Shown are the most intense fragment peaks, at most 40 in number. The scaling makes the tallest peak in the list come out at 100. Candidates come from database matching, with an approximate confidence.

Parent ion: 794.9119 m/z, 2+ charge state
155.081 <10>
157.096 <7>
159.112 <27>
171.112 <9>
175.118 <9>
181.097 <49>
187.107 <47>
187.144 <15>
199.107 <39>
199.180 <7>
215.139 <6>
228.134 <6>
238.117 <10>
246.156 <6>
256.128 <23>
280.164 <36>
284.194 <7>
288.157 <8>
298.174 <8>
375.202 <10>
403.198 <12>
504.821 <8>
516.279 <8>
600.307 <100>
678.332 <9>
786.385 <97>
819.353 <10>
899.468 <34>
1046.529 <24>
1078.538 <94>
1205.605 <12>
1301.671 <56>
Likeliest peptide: SVTPGTFIWPGAEAR
Posterior probability: 0.99
Lower-ranked matches: none in contention
Molecular formula: C73H109N19O21; Theoretical neutral mass: 1587.8045 Da; Error: +3.0 ppm; Explained intensity: 77%; Backbone bonds with an ion: 9 of 14; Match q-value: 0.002
Peak labels: y1 175.12, y2 246.16, y3 375.20, y6 600.31, y7 786.39, y8 899.47, y9 1046.53, y12 1301.67, b2 187.11, b3 288.16, a2 159.11, int. PG 155.08, int. TP-CO 171.11, int. TP-H2O 181.10, int. TP 199.11, int. TPG-H2O 238.12, int. TPG 256.13, int. VTP-H2O 280.16, int. VTP 298.17, int. PGTF 403.20, int. PGTFI 516.28

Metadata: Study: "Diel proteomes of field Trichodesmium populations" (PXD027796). The sample: organism: Trichodesmium; material: colonies of mixed morphology; setting: open ocean surface, subtropical Atlantic; extract: SDS protein extract, tryptic digest. Proteolysis: trypsin. Instrument: Q Exactive HF.